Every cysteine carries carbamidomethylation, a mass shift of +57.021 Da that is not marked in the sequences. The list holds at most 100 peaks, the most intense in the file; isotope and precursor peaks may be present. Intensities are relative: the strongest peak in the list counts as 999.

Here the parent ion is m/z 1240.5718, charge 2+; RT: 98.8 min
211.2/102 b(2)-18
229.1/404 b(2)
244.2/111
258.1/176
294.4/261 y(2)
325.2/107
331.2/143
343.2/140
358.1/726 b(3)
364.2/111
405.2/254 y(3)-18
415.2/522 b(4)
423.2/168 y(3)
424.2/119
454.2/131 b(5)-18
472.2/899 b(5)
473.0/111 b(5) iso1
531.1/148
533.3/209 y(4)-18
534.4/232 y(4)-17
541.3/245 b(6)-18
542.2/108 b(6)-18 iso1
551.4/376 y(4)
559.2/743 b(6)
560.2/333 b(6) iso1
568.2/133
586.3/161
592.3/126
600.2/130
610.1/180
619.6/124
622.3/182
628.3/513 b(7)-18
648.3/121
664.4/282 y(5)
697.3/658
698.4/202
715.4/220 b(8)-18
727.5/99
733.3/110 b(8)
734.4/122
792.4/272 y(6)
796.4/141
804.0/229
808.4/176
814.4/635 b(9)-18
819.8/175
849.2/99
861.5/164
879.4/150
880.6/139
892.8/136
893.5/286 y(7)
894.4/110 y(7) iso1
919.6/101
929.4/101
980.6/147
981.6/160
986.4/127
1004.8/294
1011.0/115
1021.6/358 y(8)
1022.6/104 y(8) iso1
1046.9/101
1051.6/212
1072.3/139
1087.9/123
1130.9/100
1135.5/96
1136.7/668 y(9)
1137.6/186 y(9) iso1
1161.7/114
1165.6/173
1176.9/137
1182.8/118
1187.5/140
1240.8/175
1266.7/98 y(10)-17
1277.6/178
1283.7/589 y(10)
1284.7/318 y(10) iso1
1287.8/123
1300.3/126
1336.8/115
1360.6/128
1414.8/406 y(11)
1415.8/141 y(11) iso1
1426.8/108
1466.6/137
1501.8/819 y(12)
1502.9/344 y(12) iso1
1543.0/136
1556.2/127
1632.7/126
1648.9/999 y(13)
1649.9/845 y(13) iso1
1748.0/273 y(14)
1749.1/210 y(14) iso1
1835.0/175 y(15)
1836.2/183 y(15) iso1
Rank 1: (fo)-TVEGGSSSVFSMFDQTQIQEFK
Est. probability: 90%
Modifications: formylation on the N-terminus; Mass error: +3.1 ppm; Share of listed intensity explained: 63%; Bonds covered: 19 of 21; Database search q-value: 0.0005; Species: Homo sapiens; Order taken from the database: T1-V2, F21-K22

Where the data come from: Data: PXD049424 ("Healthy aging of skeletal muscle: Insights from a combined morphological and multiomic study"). Organism of origin: Homo sapiens. Conditions of this sample: material: skeletal muscle biopsy; clinical group: healthy (no neuromuscular disorder); extract: whole tissue protein lysate, tryptic digest. Proteins were subjected to digestion with trypsin. Fragmentation was carried out by HCD, with Orbitrap Fusion Lumos as the instrument. Expect fragment mass errors of up to 0.5 m/z.